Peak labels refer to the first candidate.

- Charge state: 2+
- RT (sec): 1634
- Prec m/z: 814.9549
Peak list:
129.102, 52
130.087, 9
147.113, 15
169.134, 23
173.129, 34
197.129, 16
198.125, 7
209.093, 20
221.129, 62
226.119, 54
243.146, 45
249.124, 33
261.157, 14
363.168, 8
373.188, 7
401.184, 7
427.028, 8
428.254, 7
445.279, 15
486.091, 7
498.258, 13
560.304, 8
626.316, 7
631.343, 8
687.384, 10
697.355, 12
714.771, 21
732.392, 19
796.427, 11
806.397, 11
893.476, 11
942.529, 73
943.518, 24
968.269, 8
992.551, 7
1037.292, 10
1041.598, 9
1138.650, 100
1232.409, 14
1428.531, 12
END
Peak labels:
129.102	y1-H2O
130.087	y1-NH3
147.113	y1
169.134	int PV-CO
197.129	int PV
221.129	a2
243.146	int NK
249.124	b2
363.168	b3
428.254	y4-NH3
445.279	y4
498.258	int PITAD
560.304	y5
626.316	int PITADQ
631.343	y6
687.384	b6
732.392	y7
942.529	y9
1041.598	y10
1138.650	y11
Possible sequences:
#1 TFNKPVPITADQAVK, probability 99%
Formula: C74H121N19O22; Error: +1.2 ppm; Matched intensity: 64%; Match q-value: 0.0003; Protein: Dolichyl-diphosphooligosaccharide--protein glycosyltransferase subunit 2 (OstDelta, Q7K110); Taxon: Drosophila melanogaster; Observed mass: 1627.895 Da

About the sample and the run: Origin (species): Drosophila melanogaster. The sample: strain: Schneider 2 (S2) cells; material: cultured cells; medium: Sf-900II serum-free medium. Cleavage enzyme: trypsin.